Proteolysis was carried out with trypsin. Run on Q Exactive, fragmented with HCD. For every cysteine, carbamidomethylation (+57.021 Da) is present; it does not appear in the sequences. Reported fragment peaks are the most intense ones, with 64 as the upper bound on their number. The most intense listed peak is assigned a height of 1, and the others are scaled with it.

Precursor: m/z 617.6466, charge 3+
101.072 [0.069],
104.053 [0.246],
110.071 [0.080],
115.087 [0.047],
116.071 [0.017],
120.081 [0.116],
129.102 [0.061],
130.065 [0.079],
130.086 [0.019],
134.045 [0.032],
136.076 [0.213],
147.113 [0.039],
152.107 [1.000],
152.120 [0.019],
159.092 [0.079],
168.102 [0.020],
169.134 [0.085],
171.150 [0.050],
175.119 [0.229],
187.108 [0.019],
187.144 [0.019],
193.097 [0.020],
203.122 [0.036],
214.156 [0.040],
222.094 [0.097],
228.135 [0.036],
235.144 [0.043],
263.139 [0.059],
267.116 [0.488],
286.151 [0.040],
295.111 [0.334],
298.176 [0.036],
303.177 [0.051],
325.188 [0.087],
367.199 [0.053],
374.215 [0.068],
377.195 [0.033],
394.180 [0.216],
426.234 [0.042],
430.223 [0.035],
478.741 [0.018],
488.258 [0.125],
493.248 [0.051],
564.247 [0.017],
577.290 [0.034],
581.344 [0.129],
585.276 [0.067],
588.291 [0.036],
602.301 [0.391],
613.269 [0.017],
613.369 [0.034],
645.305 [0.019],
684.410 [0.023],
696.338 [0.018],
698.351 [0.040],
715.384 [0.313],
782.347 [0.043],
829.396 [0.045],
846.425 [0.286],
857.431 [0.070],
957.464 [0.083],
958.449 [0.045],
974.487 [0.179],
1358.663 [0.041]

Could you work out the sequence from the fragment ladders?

In neutral form, the 3+ precursor at m/z 617.6466 has a mass of 1849.918 Da.

Start at 19.018 (water plus a proton) and follow the y series from the C-terminus:
y1 175.119: +156.101 = R
y2 303.177: +128.058 = Q
y3 374.215: +71.038 = A
y4 488.258: +114.043 = N
y5 602.301: +114.043 = N
y6 715.384: +113.083 = L/I
y7 846.425: +131.041 = M
y8 974.487: +128.062 = Q
Gap from the last y ion to MH+: 876.44 = an unassigned stretch

b ions in order from the N-terminus, measured from a proton (1.007):
b2 295.111: +294.104 = a mass that would fit F + M(+15.99), or M + Y
b3 394.180: +99.069 = V
b4 493.248: +99.068 = V

Across the two ladders, b 493.248 to the complement of y 974.487: 384.20 = an unassigned stretch

These singly charged ions give only part of the sequence: <gap 294.104>VV<gap 384.20>QMLNNAQR. Leu and Ile weigh the same, so both are written L.

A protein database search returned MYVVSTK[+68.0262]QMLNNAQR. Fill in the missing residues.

294.104 = MY (calculated 294.104)
384.20 = STK[+68.0262] (calculated 384.201)
The peptide's calculated mass is 1849.918 Da.

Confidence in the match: high, 99%
Marked peaks:
  101.072 imm(Q)
  104.053 imm(M)
  136.076 imm(Y)
  175.119 y1
  187.108 int. VS
  228.135 int. LN
  235.144 int. YV-CO
  263.139 int. YV
  267.116 a2
  286.151 y2-NH3
  295.111 b2
  298.176 int. TK[+68.0262]
  303.177 y2
  325.188 int. K[+68.0262]Q
  374.215 y3
  394.180 b3
  426.234 int. TK[+68.0262]Q
  430.223 b7-H2O^2+
  488.258 y4
  493.248 b4
  577.290 y9-NH3^2+
  585.276 y5-NH3
  602.301 y5
  698.351 y6-NH3
  715.384 y6
  829.396 y7-NH3
  846.425 y7
  957.464 y8-NH3
  974.487 y8